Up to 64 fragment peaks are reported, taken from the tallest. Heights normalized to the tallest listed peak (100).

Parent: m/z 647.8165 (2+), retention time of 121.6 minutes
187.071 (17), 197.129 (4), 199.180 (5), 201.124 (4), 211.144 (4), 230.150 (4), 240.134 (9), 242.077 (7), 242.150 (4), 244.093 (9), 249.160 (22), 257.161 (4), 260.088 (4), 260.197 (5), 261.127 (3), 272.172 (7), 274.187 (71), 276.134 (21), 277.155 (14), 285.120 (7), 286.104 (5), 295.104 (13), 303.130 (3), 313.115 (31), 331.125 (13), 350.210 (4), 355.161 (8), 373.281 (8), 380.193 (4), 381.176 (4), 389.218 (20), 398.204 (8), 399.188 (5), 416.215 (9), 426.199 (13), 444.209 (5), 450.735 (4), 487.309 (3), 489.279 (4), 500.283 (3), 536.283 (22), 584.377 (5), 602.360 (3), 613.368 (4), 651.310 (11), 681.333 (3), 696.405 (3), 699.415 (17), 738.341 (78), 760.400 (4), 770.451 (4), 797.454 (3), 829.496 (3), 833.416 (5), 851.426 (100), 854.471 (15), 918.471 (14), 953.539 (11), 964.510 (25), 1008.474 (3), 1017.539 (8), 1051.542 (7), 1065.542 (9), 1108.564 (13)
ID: ADGSIISDFDVR
Confidence: almost certain
PTMs: none; Elemental formula: C55H87N15O21; Theoretical neutral mass: 1293.6201 Da; Mass error: -1.3 ppm; Matched intensity: 62%; Measured neutral mass: 1293.618 Da; Residues whose order the peaks leave open: A1-D2, V11-R12
Marked peaks: b2 (187.071) | int SI (201.124) | int DGS-H2O (242.077) | b3 (244.093) | y2-NH3 (257.161) | int DGS (260.088) | y2 (274.187) | a4 (303.130) | b4-H2O (313.115) | b4 (331.125) | y3 (389.218) | a5 (416.215) | b5-H2O (426.199) | b5 (444.209) | y4 (536.283) | y5 (651.310) | y6 (738.341) | y7-H2O (833.416) | y7 (851.426) | y8 (964.510) | y9 (1051.542) | y10 (1108.564)

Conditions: The sample material stems from Chlorobaculum tepidum TLS. Recorded for this sample: material: whole cell lysate; time: 40 hours post incubation. The protease here was trypsin. Precursors were fragmented using HCD.